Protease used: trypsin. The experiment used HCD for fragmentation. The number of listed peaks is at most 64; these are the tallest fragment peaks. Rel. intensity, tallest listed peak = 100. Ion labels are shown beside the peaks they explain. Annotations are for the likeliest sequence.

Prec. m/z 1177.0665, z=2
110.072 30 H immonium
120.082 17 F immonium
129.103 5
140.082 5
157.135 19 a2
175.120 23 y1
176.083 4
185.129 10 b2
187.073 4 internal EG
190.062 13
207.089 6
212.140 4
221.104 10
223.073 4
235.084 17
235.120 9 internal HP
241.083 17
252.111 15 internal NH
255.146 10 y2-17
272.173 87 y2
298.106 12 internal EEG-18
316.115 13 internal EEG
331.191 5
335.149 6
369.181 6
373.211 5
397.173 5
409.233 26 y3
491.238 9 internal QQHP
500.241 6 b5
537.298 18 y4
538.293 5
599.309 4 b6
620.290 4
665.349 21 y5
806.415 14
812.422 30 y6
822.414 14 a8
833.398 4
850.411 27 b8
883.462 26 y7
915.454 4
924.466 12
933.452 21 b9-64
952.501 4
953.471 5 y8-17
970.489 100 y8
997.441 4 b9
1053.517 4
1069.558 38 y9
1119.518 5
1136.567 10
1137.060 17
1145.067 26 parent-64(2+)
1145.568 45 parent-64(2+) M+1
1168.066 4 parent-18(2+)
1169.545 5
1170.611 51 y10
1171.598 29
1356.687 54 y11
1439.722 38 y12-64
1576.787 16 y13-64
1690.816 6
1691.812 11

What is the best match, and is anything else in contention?
AIEEGVNHM[+15.9949]WTVSAFQQHPR (99%)

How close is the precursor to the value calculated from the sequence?
Calc. m/z 1177.0608, error +4.9 ppm.

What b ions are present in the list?
b2, b5, b6, b8 and b9.